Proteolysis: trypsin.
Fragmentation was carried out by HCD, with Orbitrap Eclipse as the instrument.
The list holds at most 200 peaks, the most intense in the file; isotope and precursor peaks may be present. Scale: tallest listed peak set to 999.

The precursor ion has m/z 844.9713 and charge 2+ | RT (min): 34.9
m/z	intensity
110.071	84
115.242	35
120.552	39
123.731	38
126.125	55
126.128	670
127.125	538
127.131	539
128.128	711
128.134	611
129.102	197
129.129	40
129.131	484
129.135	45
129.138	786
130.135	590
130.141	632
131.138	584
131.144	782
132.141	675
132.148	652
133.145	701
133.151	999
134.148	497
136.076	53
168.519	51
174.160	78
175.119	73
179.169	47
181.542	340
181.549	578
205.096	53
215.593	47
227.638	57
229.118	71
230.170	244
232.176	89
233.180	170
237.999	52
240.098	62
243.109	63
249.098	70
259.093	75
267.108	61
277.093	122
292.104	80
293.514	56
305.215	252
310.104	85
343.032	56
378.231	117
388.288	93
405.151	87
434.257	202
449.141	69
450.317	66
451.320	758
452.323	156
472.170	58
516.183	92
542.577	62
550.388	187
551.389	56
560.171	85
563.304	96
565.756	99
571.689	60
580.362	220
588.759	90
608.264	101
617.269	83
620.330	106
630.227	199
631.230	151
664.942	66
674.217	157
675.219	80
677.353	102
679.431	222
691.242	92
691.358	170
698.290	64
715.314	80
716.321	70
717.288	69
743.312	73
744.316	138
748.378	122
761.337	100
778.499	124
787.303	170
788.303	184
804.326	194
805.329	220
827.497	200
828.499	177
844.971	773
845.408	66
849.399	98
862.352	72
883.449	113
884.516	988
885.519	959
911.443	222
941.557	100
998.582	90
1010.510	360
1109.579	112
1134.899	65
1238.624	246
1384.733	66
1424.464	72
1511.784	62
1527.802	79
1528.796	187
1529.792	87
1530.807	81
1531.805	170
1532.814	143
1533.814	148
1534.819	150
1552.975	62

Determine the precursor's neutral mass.
Neutral mass: 1687.928 Da; formula: (m/z − 1.00728) × 2.

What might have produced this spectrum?
[TMTpro]-EEQGYVVEK[TMTpro] (confident, 99%)

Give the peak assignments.
reporter 133.15
reporter 129.14
reporter 131.14
precursor(2+) 844.97
y1 451.32
reporter 128.13
reporter 133.15
reporter 132.14
reporter 126.13
reporter 132.15
reporter 130.14
reporter 128.13
reporter 130.14
reporter 131.14
reporter 127.13
reporter 127.13
reporter 134.15
reporter 129.13
b6 1010.51
cleaved tag 305.22
b8 1238.62
y3 679.43
b5 911.44
y2 580.36
b1 434.26
b3 691.36
y1 13C 452.32
y4 778.50
b4 748.38
a5 883.45
b7 1109.58
y5 941.56
b2 563.30
y6 998.58
reporter 126.13
immonium Y 136.08
reporter 129.14
reporter 129.13

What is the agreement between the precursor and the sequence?
By calculation the m/z is 844.9712, which means an error of +0.1 ppm.

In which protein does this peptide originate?
GRIP and coiled-coil domain-containing protein 2 (Gcc2, Q8CHG3), residues 390 to 398.